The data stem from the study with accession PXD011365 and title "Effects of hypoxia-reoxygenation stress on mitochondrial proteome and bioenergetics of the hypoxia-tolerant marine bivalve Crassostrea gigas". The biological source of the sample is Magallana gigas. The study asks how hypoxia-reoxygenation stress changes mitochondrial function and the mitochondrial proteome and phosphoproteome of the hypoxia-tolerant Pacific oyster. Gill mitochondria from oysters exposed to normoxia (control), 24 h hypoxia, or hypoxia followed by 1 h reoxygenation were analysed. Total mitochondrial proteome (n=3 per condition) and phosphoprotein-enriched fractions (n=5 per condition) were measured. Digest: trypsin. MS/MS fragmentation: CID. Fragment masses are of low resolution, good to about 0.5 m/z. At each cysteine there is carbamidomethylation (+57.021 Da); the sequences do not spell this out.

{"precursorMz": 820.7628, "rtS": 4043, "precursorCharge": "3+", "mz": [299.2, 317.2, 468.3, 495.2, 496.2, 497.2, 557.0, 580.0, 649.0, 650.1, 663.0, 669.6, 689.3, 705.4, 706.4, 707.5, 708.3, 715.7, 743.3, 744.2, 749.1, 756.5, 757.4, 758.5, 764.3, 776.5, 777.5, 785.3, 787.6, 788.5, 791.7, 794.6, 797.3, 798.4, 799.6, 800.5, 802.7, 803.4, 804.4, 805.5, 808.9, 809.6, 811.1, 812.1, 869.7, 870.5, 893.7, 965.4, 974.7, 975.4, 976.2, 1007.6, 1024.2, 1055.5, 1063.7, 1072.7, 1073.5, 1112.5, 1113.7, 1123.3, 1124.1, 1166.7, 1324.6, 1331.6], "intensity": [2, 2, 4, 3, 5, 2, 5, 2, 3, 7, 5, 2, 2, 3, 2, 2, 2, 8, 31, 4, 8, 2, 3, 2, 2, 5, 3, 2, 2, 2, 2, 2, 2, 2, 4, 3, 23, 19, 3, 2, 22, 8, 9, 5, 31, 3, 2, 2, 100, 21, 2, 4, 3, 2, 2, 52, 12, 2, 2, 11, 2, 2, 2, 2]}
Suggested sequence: QSTPVPIPSQEAIGPSKPSETPGR
Assignment confidence: 90%
Modifications: none
Formula: C106H174N30O37
Backbone bonds with an ion: 9 of 23
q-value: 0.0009
Observed mass: 2459.267 Da
Fragment annotation: [(495.2, "b5-H2O+"), (496.2, "b5-NH3+"), (497.2, "b5-NH3+ 13C"), (557.0, "y11++"), (649.0, "y13++"), (705.4, "b7-H2O+"), (743.3, "y7+"), (744.2, "y7+ 13C"), (803.4, "b8-NH3+"), (804.4, "b8-NH3+ 13C"), (869.7, "y17++"), (974.7, "y19++"), (1024.2, "y20++"), (1055.5, "y10+"), (1072.7, "y21++"), (1123.3, "y22++")]